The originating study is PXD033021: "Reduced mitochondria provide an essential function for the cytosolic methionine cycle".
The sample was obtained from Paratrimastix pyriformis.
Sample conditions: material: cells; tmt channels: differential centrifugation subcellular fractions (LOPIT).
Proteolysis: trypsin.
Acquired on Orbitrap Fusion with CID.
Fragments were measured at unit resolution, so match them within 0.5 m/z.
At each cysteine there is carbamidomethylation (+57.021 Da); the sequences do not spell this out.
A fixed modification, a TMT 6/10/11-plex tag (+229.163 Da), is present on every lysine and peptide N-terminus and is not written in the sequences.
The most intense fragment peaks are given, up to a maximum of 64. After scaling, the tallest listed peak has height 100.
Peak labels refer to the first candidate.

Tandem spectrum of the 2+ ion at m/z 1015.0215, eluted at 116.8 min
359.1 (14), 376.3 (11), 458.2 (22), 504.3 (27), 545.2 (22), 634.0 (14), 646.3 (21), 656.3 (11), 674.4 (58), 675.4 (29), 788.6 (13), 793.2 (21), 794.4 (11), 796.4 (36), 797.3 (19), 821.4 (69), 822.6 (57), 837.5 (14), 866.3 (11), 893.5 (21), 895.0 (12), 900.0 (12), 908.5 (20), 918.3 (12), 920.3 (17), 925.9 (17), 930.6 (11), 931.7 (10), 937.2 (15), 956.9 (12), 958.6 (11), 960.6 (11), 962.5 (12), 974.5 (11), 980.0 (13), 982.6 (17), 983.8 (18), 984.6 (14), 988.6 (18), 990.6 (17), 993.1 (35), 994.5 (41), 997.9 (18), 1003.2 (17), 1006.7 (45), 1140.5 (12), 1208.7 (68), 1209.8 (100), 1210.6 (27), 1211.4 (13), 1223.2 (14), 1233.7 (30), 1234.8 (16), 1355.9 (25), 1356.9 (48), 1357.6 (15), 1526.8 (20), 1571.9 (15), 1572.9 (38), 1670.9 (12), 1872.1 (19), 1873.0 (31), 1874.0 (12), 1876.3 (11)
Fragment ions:
y1: 376.3
y2: 504.3
y4: 796.4
y7: 1208.7
y8: 1355.9
y10: 1571.9
y11: 1670.9
b1: 359.1
b2: 458.2
b3: 545.2
b4: 674.4
b5: 821.4
b8: 1233.7
y5-NH3: 908.5
b4-H2O: 656.3
a4: 646.3
b4 iso1: 675.4
y4 iso1: 797.3
b8 iso1: 1234.8
Peptide: EVSEFPWEYEQK (confidence 99%)
Modified residues: only the fixed ones
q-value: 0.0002
Source protein: Enzyme of the cupin superfamily protein (PAPYR_1315, A0ABQ8UVJ6)
Protein's organism: Paratrimastix pyriformis
Neutral mass: 2028.028 Da
Residues the ladder does not order: P6-E8, Y9-E10